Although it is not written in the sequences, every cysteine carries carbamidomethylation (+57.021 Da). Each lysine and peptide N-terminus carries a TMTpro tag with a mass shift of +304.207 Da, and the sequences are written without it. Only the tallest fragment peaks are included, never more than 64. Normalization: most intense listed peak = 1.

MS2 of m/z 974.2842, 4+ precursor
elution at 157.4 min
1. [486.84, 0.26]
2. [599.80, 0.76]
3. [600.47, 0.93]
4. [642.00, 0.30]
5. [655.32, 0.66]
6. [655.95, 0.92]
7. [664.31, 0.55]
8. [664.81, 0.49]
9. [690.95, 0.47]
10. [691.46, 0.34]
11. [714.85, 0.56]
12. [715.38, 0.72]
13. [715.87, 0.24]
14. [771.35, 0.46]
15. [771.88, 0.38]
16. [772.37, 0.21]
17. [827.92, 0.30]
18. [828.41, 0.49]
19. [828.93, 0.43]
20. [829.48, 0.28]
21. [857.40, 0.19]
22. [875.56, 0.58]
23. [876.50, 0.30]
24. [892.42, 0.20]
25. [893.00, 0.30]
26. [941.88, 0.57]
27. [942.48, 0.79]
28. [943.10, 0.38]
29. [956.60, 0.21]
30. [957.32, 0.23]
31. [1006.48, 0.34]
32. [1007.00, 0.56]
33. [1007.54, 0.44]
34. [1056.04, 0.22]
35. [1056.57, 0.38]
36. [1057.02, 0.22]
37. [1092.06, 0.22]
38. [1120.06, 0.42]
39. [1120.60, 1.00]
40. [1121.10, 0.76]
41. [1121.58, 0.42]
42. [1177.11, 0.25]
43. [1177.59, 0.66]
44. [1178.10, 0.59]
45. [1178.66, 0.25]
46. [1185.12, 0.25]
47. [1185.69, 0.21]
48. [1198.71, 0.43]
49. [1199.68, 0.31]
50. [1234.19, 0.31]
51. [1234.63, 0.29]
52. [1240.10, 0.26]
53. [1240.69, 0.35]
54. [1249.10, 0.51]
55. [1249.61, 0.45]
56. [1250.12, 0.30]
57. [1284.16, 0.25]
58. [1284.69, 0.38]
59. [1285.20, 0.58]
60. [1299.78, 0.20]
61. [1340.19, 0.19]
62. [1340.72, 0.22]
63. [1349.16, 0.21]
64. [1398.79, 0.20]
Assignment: EILNTPLLTVQEGAVEDLILTEPEPEHTGK
Reliability: very strong
Mods: only the fixed ones
Precursor mass error: -2.4 ppm
Matched intensity: 26%
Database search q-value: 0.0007
Residues whose order the peaks leave open: E1-T5, P6-T9, Q11-E12, V15-L18, P23-K30
Peak labels: 1121.10 is b_18++ | 1177.59 is b_19++ | 875.56 is y_5 or b_5 | 1249.10 is y_20++ | 1007.54 is y_25+++ | 1198.71 is y_8 | 1120.06 is y_18++ | 1284.69 is b_21++ | 1006.48 is y_15++ or b_16++ | 1234.19 is b_20++ | 1199.68 is y_8 isotope | 827.92 is y_12++ | 486.84 is y_6++ or b_6++ | 1092.06 is y_17++ | 1056.04 is y_16++ | 1349.16 is b_22++ or y_22++ | 1398.79 is b_10 | 1299.78 is b_9

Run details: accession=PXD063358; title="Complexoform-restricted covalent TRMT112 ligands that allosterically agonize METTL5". Organism: Homo sapiens. Conditions of this sample: strain: Ramos; material: cells; extract: streptavidin enrichment of probe-labelled proteins (protein-directed ABPP); method: TMT multiplex, MS3, Orbitrap; multiplexed conditions: DMSO or competitors FWG-1A, FWG-1B, FWG-2A, FWG-2B (50 µM, 3 h) followed by alkyne probes FWG-3A, FWG-3B, FWG-4A, FWG-4B (10 µM, 1 h); fraction: 06. Digestion protease: trypsin. Precursors were fragmented using CID. Fragments were measured at unit resolution, so match them within 0.5 m/z.